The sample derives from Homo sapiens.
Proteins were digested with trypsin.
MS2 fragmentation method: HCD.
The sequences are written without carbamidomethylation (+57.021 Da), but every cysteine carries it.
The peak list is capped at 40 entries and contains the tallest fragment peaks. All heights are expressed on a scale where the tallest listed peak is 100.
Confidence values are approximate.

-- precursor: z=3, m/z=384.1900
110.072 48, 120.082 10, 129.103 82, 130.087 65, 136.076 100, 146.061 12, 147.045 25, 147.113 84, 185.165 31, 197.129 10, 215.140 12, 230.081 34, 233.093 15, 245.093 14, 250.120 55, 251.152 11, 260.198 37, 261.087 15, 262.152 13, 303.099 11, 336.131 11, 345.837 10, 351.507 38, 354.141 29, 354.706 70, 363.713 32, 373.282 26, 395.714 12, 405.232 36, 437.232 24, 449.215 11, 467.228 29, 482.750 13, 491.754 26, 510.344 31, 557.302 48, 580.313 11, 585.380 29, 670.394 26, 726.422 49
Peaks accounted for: 136.08 Y immonium, 147.11 y1, 129.10 y1-18, 354.71 y6-18^2, 130.09 y1-17, 250.12 a2, 726.42 y6, 110.07 H immonium, 260.20 y2, 405.23 y7-64^2, 363.71 y6^2, 510.34 y4, 467.23 internal-SEHL, 354.14 internal-SEH, 373.28 y3, 437.23 y7^2, 261.09 b2-17, 336.13 internal-SEH-18, 251.15 internal-HL
Proposed peptides:
1. NYM(ox)SEHLLK (prob. 90%)
Elemental formula: C50H79N13O16S | Monoisotopic mass: 1149.5488 Da | Mass error: -0.6 ppm | Matched intensity: 67% | Protein match: Serine/threonine-protein kinase PLK1 (PLK1, P53350) | Position in protein: 484-492 | Observed mass: 1149.548 Da